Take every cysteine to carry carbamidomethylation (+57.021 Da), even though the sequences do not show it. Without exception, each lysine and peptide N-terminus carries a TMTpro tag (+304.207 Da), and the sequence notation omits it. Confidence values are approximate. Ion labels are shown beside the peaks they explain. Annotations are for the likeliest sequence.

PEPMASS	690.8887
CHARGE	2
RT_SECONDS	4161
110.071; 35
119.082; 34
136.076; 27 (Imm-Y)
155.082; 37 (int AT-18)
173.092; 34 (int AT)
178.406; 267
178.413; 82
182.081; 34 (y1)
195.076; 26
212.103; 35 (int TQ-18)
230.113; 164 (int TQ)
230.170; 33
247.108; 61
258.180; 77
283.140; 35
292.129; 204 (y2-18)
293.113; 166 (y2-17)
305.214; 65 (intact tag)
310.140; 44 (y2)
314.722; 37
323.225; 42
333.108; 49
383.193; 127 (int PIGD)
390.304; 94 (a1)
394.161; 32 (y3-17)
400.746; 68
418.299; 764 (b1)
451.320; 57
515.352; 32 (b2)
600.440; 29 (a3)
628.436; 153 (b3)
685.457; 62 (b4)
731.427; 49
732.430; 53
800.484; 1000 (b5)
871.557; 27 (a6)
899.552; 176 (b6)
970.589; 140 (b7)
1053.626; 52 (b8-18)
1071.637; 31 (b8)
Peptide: LPIGDVATQY 0.99
PTMs: only the fixed ones | Formula: C57[13C]7H102N12[15N]2O19 | Intensity explained: 78% | Protein: T-complex protein 1 subunit eta (CCT7, Q99832) | Protein's organism: Homo sapiens | Neutral mass: 1379.763 Da | Residues whose order the peaks leave open: none

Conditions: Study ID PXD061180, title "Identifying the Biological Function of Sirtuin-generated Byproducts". The analysed material came from Homo sapiens. Recorded for this sample: strain: HCT116; material: cell lysate; extract: soluble fraction after 48-58 °C heat gradient; multiplexed treatments: water control, O-acetyl-ADP-ribose, ADP-ribose, nicotinamide, NAD, AMP (1 mM each). Enzyme used for proteolysis: trypsin. Fragmentation was carried out by HCD, with Orbitrap Fusion Lumos as the instrument.